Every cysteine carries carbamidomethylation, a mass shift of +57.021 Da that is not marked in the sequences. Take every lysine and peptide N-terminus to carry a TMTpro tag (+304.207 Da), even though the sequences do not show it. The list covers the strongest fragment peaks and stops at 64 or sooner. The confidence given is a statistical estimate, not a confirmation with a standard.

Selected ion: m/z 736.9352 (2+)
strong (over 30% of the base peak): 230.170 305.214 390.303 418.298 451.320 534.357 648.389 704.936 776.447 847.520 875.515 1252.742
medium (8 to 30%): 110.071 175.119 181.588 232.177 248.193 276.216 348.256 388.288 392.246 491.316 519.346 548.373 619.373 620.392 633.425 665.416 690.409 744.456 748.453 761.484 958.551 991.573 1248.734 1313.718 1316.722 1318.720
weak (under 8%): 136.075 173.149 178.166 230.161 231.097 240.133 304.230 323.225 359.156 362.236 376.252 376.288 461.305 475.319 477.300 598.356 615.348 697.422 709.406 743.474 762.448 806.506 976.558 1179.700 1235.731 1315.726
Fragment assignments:
ion	m/z
y1	451.32
y2	598.36
y3	697.42
b1	418.30
b2	519.35
b3	648.39
b4	776.45
b5	875.52
y2-CH4SO	534.36
y3-CH4SO	633.43
y4-CH4SO	761.48
y6-CH4SO	991.57
b6-CH4SO	958.55
a1	390.30
a3	620.39
a4	748.45
a5	847.52
precursor-CH4SO(2+)	704.94
int. TEQ	359.16
tag ion	305.21
Peptide candidates: {"ITEQVM(+15.99)K": 0.99}
Modifications: oxidation on M6 | Molecular formula: C52[13C]14H115N11[15N]4O19S | Monoisotopic mass: 1471.8565 Da | Share of listed intensity explained: 54% | Backbone bonds with an ion: 6 of 6 | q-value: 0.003 | Measured neutral mass: 1471.856 Da

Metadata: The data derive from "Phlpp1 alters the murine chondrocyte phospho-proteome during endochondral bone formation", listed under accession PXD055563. The sample under study is from Mus musculus. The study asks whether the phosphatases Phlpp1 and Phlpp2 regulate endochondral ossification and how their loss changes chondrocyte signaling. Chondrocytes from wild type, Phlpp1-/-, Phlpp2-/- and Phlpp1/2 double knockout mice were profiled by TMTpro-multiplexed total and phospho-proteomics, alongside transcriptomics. The sample: material: chondrocytes; extract: total protein (unenriched); fraction: 06. For digestion, trypsin was used. For these measurements the instrument was Orbitrap Fusion Lumos.